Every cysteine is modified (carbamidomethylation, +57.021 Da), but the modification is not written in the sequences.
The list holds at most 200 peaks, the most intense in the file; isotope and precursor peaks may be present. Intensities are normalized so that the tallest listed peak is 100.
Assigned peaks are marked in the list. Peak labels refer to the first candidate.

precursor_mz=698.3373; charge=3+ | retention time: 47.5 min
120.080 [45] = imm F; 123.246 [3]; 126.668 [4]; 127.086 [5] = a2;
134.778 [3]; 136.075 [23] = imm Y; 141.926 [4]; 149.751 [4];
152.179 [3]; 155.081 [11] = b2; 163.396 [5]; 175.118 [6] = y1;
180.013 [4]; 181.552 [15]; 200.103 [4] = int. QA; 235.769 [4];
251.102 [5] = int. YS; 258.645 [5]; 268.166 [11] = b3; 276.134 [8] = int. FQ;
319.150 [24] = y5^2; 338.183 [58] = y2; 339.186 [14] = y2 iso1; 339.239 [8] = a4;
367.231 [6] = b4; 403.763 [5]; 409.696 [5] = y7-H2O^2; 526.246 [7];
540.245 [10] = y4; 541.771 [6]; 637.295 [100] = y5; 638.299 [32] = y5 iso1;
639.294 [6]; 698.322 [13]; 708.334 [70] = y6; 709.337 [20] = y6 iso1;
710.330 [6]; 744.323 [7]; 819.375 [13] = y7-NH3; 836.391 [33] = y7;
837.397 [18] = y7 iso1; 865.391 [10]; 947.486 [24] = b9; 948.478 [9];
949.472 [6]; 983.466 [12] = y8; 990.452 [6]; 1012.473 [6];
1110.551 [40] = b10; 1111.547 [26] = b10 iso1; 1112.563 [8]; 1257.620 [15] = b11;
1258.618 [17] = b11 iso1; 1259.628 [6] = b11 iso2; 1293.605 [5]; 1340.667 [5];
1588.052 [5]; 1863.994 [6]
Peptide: GPLVKYSSDYFQAPSDYR, probability 0.99
PTMs: none
Molecular formula: C96H137N23O30
Explained intensity: 80%
Cleavages seen: 11 of 17
Protein: Galectin-3-binding protein (LGALS3BP, Q08380)
Protein positions: 437-454
Organism: Homo sapiens
Precursor neutral mass: 2091.990 Da
Residues whose order the peaks leave open: G1-P2, K5-D9, S15-D16

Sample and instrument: The sample material stems from Homo sapiens. Experimental condition: strain: HAP1; material: cells; genotype: ADO knockout, transfected with JUNB-FLAG plasmid; health: chronic myelogenous leukemia derived cell line; treatment: non-targeting control siRNA; dose: 25 nM siRNA; medium: IMDM; extract: JUNB-FLAG immunoprecipitation (Flag-Trap), Arg-C digest. The instrument was Orbitrap Eclipse, and the fragmentation method was HCD.